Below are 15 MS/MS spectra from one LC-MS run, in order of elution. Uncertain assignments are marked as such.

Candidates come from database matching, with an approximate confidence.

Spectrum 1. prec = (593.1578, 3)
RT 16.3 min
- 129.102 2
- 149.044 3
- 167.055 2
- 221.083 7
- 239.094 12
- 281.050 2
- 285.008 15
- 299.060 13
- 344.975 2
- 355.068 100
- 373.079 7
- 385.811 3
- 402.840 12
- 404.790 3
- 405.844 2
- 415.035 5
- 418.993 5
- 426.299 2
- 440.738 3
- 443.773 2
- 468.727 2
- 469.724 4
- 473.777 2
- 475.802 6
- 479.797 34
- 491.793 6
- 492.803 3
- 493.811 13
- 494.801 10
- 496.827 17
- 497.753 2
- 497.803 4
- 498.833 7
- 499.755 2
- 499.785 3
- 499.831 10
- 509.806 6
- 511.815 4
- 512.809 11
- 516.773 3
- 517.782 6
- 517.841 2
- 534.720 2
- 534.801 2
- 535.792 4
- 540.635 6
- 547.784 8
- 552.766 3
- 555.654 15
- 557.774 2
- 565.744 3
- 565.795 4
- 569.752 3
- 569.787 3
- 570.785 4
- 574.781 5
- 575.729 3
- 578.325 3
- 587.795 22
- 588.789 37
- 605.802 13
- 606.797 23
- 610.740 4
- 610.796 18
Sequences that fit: no peptide assigned

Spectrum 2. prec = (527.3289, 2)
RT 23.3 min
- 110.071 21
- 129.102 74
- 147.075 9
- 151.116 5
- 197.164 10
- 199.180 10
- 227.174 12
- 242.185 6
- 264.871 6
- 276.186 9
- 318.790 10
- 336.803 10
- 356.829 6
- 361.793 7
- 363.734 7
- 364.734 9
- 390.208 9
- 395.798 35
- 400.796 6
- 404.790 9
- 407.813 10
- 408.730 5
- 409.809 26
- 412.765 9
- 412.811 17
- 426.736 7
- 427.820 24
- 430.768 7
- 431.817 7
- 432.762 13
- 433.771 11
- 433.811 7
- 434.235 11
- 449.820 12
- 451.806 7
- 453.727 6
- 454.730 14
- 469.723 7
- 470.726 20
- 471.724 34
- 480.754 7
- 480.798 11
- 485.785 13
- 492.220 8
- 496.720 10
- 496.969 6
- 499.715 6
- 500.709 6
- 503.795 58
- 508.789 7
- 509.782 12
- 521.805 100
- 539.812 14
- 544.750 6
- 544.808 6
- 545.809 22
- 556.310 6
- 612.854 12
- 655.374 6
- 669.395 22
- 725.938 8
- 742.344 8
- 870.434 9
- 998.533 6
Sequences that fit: not identified

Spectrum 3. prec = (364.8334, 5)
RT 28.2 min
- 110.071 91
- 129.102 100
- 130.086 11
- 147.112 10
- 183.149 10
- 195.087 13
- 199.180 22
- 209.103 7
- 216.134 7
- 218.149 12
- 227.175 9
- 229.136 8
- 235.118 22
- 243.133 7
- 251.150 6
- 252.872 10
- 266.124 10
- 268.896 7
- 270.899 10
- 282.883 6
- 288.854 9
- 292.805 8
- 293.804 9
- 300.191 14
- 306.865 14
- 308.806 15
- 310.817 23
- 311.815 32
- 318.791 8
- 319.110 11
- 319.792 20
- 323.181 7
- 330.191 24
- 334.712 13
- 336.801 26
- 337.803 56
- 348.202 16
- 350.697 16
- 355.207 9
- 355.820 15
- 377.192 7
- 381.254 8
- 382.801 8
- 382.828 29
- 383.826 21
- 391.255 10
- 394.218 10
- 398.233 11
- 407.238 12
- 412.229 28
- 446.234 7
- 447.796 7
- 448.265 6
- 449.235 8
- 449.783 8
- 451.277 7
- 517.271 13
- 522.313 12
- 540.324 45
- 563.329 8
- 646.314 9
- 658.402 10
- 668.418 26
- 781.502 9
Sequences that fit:
- HPLHSKIIIIKKGHAK (0.99)
Calculated mass: 1819.1308 Da
Bond coverage: 13 of 15
Protein match: Insulin-like growth factor-binding protein 3 (IGFBP3, P17936)
Order not fixed by the main ion series: H1-P2, S5-K6
Assignments:
- 110.07: Imm-H
- 129.10: y1-H2O
- 130.09: y1-NH3
- 147.11: y1
- 218.15: y2
- 235.12: b2
- 243.13: b4++
- 266.12: int. GHA
- 323.18: int. KGH
- 330.19: b3-H2O
- 334.71: y6++
- 348.20: b3
- 350.70: b6++
- 355.21: y3
- 391.26: y7++
- 394.22: y4-H2O
- 398.23: b7-H2O++
- 407.24: b7++
- 412.23: y4
- 447.80: y8++
- 451.28: int. KKGH
- 540.32: y5
- 563.33: int. PLHSK
- 668.42: y6
- 781.50: y7

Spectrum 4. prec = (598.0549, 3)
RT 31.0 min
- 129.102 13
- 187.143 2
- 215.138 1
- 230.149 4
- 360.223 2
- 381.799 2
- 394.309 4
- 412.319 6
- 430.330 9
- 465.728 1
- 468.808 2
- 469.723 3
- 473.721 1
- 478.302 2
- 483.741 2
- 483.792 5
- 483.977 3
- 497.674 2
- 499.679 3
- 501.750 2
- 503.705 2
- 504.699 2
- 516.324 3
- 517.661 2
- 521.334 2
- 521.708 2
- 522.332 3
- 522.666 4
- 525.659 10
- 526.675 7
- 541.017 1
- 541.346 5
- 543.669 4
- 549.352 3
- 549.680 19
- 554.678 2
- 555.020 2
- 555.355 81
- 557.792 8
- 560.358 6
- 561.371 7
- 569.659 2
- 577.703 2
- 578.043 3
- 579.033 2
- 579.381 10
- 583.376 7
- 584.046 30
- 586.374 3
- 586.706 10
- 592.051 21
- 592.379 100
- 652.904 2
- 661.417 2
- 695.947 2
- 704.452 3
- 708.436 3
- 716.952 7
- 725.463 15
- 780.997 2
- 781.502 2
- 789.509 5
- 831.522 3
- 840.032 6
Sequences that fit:
- ITKPAIRRLARRGGVK (0.90)
Calculated mass: 1791.1431 Da
Bond coverage: 6 of 15
Protein match: Histone H4 (H4C1, P62805)
Order not fixed by the main ion series: P4-R8, L9-R11, G13-K16
Assignments:
- 129.10: y1-H2O
- 187.14: a2
- 215.14: b2
- 360.22: y4
- 468.81: b8++
- 483.98: y13+++
- 516.32: y5
- 526.68: y14+++
- 560.36: y15+++
- 592.05: precursor-H2O+++
- 592.38: precursor-NH3+++
- 716.95: y13-NH3++
- 725.46: y13++
- 781.00: y14-NH3++
- 781.50: y14-NH3++ M+1
- 789.51: y14++
- 831.52: y15-NH3++
- 840.03: y15++

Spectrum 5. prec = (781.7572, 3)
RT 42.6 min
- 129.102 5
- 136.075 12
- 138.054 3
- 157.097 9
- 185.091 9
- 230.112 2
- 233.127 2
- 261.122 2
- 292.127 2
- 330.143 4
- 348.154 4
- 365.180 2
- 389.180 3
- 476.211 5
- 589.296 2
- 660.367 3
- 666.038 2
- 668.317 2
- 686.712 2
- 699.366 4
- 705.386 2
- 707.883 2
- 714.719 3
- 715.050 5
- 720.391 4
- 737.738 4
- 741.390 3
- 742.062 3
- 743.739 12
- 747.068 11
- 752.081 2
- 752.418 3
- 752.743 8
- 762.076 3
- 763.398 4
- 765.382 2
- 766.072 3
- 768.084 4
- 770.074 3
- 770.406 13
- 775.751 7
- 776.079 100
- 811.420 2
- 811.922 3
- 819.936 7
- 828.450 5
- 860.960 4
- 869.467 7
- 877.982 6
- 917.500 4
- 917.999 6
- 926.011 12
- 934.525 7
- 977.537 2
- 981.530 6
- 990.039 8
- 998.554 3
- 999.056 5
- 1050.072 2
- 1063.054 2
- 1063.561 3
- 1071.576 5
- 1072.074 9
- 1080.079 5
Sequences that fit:
- SPYQLVLQHSRLRGRQHGPN (0.90)
Calculated mass: 2342.2468 Da
Bond coverage: 8 of 19
Protein match: Transforming growth factor-beta-induced protein ig-h3 (TGFBI, Q15582)
Order not fixed by the main ion series: L7-Q8, H9-G18, P19-N20
Assignments:
- 136.08: Imm-Y
- 157.10: a2
- 185.09: b2
- 230.11: y2
- 233.13: int. PY-CO
- 261.12: int. PY
- 292.13: int. YQ
- 330.14: b3-H2O
- 348.15: b3
- 389.18: int. PYQ
- 476.21: b4
- 589.30: b5
- 666.04: y17+++
- 699.37: y12-NH3++
- 707.88: y12++
- 720.39: y18+++
- 752.74: y19+++
- 763.40: y13-NH3++
- 775.75: precursor-H2O+++
- 776.08: precursor-NH3+++
- 819.94: y14-NH3++
- 828.45: y14++
- 869.47: y15-NH3++
- 877.98: y15++
- 926.01: y16-NH3++
- 934.53: y16++
- 990.04: y17-NH3++
- 998.55: y17++
- 999.06: y17++ M+1
- 1071.58: y18-NH3++
- 1072.07: y18-NH3++ M+1
- 1080.08: y18++

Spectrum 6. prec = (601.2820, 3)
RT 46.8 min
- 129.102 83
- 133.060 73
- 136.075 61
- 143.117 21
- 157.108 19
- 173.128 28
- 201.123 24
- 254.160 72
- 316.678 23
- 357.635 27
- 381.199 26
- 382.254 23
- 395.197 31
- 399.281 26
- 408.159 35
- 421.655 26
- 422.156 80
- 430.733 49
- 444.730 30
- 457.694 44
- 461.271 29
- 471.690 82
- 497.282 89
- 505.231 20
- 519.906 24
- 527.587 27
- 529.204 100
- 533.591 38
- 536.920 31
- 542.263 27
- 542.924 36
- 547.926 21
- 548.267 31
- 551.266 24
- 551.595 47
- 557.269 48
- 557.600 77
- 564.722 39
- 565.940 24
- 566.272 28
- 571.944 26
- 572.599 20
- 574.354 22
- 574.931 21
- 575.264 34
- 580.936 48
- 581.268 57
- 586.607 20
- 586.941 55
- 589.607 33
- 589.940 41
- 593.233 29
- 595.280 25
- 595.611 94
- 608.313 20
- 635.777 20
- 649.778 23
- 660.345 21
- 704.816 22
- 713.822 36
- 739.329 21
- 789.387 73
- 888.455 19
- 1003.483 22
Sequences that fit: not identified

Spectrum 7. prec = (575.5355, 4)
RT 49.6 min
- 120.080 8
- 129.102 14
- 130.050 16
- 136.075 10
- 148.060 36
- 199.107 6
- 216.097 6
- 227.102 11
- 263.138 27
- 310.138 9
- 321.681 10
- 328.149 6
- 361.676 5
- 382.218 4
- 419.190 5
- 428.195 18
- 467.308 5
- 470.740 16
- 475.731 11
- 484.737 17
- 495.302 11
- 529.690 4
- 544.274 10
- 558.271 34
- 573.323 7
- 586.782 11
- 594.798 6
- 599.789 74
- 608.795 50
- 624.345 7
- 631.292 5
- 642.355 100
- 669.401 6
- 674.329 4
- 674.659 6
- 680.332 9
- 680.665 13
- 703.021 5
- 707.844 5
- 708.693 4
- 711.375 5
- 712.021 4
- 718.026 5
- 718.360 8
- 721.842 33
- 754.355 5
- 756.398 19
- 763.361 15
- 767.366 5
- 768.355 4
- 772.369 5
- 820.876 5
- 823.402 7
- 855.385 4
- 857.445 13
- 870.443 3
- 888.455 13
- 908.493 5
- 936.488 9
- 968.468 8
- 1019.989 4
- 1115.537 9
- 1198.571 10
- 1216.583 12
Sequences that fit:
- [Gln->pyro-Glu]-QEPHRHSIFTPETNPRAGLE (0.99)
Calculated mass: 2298.1141 Da
Bond coverage: 11 of 19
Protein match: Plasminogen (PLG, P00747)
Order not fixed by the main ion series: Q1-R5, P11-E12, P15-G18
Assignments:
- 120.08: Imm-F
- 130.05: y1-H2O
- 148.06: y1
- 199.11: int. TP
- 216.10: int. TN
- 227.10: int. EP
- 310.14: a3
- 321.68: y6++
- 328.15: int. TPE
- 382.22: int. PRAG
- 419.19: b7-H2O++
- 428.20: b7++
- 475.73: b8-H2O++
- 484.74: b8++
- 495.30: int. PRAGL
- 558.27: b9++
- 599.79: b10-H2O++
- 608.80: b10++
- 624.35: y6-H2O
- 631.29: b5
- 642.36: y6
- 680.33: b18+++
- 680.67: b18+++ M+1
- 718.03: b19+++
- 718.36: b19+++ M+1
- 721.84: b12++
- 756.40: y7
- 763.36: b13-H2O++
- 768.36: b6
- 772.37: b13++
- 820.88: b14-NH3++
- 855.39: b7
- 857.45: y8
- 968.47: b8
- 1019.99: b18++
- 1115.54: b9
- 1198.57: b10-H2O
- 1216.58: b10

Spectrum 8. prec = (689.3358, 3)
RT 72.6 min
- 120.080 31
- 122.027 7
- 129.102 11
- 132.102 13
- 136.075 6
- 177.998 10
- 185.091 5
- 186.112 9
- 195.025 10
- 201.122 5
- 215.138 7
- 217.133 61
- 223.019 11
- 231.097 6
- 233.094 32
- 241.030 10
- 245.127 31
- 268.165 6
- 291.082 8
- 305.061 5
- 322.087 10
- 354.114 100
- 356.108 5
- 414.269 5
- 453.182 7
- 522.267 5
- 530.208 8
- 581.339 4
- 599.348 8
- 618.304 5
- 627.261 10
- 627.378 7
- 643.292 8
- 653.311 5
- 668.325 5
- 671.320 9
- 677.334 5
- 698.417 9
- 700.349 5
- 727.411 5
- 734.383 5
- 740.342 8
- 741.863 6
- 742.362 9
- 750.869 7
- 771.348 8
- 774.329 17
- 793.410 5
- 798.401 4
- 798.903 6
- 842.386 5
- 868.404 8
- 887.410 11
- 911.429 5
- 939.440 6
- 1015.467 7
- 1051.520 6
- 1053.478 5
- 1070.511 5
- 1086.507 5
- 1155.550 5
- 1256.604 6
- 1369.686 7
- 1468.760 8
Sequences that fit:
- MISMHPIIRKDASTSM[Oxidation]TM (0.50)
- MISM[Oxidation]HPIIRKDASTSMTM (0.05)
Localization is not certain.
Assignments under the best match:
- 217.13: a2
- 233.09: y2-H2O
- 245.13: b2
- 793.41: y14-H2O++
- 911.43: y16++
- 1256.60: y11
- 1369.69: y12

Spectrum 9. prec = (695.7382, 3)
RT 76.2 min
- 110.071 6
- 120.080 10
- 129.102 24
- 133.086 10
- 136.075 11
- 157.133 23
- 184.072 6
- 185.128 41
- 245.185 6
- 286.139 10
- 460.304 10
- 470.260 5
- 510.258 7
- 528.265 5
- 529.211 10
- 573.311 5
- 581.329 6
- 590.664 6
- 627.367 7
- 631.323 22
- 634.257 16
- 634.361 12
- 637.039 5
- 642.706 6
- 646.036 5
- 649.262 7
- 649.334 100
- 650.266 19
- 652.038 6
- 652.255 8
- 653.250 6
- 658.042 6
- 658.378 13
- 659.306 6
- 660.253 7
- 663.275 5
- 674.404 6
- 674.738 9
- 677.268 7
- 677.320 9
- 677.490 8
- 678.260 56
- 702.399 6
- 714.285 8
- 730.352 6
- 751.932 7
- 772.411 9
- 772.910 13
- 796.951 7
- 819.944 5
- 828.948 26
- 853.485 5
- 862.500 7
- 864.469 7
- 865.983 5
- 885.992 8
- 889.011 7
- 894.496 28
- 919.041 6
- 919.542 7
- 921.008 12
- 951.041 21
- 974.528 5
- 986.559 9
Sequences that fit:
- IAIGDLVKSTLGPKGM[Oxidation]DKIL (0.90)
Calculated mass: 2084.1915 Da
Bond coverage: 9 of 19
Protein match: T-complex protein 1 subunit beta (CCT2, P78371)
Order not fixed by the main ion series: K8-L11, G12-K18
Assignments:
- 157.13: a2
- 185.13: b2
- 245.19: y2
- 286.14: int. IGD
- 470.26: b5
- 634.36: y18+++
- 658.04: y19+++
- 658.38: y19+++ M+1
- 674.40: precursor-CH4SO+++
- 674.74: precursor-CH4SO+++ M+1
- 702.40: y13++
- 751.93: y14++
- 862.50: y17-CH4SO++
- 865.98: y16++
- 885.99: y17-NH3++
- 894.50: y17++
- 919.04: y18-CH4SO++
- 919.54: y18-CH4SO++ M+1
- 921.01: b18++
- 951.04: y18++
- 974.53: y9
- 986.56: y19++

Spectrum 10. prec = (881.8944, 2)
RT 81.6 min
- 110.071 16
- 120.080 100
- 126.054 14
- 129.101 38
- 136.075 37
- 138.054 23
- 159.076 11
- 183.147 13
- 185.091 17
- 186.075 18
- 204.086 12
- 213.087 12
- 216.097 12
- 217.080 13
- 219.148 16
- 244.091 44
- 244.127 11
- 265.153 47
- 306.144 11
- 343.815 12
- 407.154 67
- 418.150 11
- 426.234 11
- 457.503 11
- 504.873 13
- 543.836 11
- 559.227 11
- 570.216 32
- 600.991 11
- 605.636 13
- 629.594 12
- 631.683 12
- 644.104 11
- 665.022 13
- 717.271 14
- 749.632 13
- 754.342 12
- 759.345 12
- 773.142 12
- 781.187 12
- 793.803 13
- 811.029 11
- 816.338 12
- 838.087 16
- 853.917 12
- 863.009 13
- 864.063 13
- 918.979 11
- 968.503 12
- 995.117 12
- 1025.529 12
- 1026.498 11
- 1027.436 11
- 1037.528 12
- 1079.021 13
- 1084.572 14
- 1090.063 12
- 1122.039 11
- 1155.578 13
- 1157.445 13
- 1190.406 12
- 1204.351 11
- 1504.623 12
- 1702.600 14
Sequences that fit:
- NEYYIADASEDQVFV (0.90)
Calculated mass: 1761.7734 Da
Bond coverage: 6 of 14
Protein match: Sortilin-related receptor (SORL1, Q92673)
Order not fixed by the main ion series: N1-E2, I5-A6, D7-S9, E10-V13, F14-V15
Assignments:
- 120.08: Imm-F
- 136.08: Imm-Y
- 216.10: a2
- 244.09: b2
- 265.15: y2
- 407.15: b3
- 570.22: b4
- 754.34: b6
- 1027.44: b9

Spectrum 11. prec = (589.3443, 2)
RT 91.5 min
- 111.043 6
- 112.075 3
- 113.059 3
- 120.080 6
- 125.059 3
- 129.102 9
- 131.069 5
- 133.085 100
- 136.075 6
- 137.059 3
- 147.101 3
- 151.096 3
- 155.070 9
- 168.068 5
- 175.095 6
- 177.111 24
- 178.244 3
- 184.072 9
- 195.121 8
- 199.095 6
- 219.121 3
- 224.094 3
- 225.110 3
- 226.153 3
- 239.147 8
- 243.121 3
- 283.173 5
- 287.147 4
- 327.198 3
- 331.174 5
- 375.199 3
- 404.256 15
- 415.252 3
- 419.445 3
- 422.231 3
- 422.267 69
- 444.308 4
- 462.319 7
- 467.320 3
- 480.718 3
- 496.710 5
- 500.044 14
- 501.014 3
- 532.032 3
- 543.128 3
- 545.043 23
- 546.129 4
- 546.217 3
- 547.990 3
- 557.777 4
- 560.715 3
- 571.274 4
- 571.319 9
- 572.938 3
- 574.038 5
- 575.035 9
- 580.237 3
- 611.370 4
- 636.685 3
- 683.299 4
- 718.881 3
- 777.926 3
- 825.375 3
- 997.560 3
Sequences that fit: no confident match

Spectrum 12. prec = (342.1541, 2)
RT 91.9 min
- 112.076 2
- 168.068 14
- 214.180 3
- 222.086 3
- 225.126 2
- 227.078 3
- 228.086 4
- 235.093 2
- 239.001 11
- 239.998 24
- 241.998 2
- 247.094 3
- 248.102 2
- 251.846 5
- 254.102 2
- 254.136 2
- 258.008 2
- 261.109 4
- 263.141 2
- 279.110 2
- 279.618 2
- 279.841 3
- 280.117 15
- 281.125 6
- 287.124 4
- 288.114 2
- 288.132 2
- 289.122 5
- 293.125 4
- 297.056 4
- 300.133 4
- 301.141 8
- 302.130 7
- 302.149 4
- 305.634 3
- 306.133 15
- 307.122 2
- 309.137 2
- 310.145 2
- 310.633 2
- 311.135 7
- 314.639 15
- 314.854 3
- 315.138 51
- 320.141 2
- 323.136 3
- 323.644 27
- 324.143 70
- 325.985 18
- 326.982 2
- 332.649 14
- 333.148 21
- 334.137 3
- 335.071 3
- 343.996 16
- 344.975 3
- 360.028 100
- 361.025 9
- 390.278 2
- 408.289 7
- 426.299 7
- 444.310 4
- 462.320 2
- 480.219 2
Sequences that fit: none found

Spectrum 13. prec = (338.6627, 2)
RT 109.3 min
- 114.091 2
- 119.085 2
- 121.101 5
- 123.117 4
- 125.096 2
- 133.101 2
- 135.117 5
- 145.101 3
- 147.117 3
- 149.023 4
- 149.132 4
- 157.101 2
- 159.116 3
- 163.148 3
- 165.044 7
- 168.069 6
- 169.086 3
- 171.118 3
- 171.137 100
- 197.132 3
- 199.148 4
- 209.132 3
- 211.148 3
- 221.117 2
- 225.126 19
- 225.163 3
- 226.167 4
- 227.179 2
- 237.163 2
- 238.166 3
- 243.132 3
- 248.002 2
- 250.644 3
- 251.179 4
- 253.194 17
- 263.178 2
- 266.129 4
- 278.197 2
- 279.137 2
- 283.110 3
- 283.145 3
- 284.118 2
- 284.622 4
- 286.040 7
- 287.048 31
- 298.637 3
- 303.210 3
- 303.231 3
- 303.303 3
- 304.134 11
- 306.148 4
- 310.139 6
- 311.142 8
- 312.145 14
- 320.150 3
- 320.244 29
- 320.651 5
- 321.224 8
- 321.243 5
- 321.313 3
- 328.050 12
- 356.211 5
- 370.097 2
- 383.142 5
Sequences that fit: unknown

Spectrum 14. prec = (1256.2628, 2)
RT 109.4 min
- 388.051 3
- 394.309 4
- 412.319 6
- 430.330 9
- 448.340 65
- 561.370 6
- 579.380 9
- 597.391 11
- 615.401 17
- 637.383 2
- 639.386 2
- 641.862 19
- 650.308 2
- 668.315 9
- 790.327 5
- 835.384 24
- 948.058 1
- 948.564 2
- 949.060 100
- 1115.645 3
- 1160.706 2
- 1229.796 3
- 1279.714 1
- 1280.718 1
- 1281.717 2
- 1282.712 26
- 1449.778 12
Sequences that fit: unknown

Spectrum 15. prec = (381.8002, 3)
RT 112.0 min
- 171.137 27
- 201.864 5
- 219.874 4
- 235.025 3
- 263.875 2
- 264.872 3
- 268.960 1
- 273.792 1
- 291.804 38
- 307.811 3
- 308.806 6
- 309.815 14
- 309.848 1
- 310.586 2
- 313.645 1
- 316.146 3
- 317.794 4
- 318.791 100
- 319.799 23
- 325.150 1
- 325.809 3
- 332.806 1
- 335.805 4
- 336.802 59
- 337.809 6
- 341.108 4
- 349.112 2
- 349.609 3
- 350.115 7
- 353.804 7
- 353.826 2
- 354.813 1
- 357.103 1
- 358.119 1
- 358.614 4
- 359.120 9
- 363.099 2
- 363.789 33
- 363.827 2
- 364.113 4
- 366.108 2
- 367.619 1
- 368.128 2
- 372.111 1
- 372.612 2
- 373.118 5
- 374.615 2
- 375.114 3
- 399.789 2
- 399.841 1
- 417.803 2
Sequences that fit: no peptide assigned

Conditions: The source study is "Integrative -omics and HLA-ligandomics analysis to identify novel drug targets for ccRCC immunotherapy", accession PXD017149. Derived from Homo sapiens. HLA ligandomics of clear cell renal cell carcinoma tumors, paired non-tumor kidney tissue and benign tissues was used to find tumor-exclusive HLA-presented peptides. These were intersected with ccRCC-enriched pathway genes from transcriptomics to propose immunotherapy targets. Recorded for this sample: material: tumor tissue; clinical group: clear cell renal cell carcinoma; extract: HLA class II peptides (Tü39 and L243 immunoprecipitation). The samples were not digested with a protease. The peptide ions were fragmented by HCD; the mass spectrometer was LTQ Orbitrap.